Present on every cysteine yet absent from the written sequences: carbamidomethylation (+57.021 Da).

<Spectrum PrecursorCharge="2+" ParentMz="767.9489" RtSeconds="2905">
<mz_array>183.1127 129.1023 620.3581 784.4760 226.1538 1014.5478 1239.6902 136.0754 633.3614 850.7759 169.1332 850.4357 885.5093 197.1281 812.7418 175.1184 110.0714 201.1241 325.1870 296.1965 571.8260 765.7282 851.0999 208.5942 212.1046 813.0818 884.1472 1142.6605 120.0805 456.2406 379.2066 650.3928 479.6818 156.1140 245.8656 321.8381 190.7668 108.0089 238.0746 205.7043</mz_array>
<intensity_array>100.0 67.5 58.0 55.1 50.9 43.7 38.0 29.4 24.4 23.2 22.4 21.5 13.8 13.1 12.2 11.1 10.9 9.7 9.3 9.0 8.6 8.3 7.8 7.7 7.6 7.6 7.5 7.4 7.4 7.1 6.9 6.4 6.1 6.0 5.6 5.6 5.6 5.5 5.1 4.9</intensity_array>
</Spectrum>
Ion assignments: y1 at 175.1184 | y7 at 784.4760 | y8 at 885.5093 | y9 at 1014.5478 | y10 at 1142.6605 | y10++ at 571.8260 | y11 at 1239.6902 | y11++ at 620.3581 | b2 at 183.1127 | b3 at 296.1965 | b6 at 650.3928 | b6-NH3 at 633.3614 | PK internal at 226.1538
Putative IDs:
- [Delta:H(2)C(2)]-VGIPKETPALTINR (85%)
- something unlisted (15%)
Calculated mass: 1533.8879 Da
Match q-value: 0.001
Protein's organism: Homo sapiens
Residues the ladder does not order: V1-G2, P8-N13

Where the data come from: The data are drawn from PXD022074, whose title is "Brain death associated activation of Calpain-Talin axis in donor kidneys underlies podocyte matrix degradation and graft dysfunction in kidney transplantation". Sample source (organism): Homo sapiens. Proteins were cut into peptides with trypsin. Instrument: Q Exactive HF.